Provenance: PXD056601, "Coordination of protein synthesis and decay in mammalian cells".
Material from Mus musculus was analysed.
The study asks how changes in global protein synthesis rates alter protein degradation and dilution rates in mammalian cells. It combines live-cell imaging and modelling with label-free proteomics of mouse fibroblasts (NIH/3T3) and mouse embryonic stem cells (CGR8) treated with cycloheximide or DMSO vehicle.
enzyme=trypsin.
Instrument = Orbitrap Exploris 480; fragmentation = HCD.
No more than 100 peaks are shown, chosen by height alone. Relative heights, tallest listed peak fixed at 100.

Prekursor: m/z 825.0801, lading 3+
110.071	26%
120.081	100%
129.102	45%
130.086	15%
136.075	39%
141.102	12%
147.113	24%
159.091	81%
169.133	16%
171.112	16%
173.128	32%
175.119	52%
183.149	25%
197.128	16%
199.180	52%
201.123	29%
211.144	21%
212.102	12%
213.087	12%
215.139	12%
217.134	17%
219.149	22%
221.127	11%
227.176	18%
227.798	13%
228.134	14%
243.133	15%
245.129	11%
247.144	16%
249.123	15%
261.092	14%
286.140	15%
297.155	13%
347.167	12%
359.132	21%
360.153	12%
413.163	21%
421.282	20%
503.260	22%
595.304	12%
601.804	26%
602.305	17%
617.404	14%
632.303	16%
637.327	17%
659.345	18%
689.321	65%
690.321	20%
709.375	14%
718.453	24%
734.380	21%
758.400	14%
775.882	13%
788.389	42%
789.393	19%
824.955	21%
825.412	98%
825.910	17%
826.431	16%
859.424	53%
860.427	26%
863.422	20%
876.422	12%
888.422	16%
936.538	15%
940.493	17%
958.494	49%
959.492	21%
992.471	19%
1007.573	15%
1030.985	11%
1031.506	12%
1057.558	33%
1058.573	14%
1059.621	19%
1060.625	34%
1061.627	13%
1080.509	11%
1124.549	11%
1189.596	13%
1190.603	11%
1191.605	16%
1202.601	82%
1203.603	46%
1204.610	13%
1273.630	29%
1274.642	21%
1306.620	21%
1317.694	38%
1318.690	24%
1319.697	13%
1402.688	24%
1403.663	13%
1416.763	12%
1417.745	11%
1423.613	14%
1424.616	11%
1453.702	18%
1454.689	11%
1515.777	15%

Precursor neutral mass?
First m/z − 1.00728, then × 3: 2472.218 Da.

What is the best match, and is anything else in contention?
LLWGDIMELEAPLEESESQRK (confident, 99%)

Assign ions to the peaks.
1202.60 = y10, 159.09 = W immonium, 199.18 = a2, 1203.60 = y10 iso1, 129.10 = y1-H2O, 1273.63 = y11, 601.80 = y10++, 147.11 = y1, 1402.69 = y12, 359.13 = internal-WGD, 1274.64 = y11 iso1, 734.38 = y6, 863.42 = y7, 992.47 = y8, 227.18 = b2, 637.33 = y11++, 602.31 = y10++ iso1, 888.42 = y15++, 286.14 = internal-GDI, 1515.78 = y13, 130.09 = y1-NH3, 758.40 = y13++, 1204.61 = y10 iso2, 1030.99 = y18++

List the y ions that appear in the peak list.
y1, y6, y7, y8, y10, y11, y12, y13, y15 and y18.

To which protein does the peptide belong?
ATP-dependent RNA helicase DDX50 (Ddx50, Q99MJ9), residues 5 to 25.

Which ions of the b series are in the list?
b2.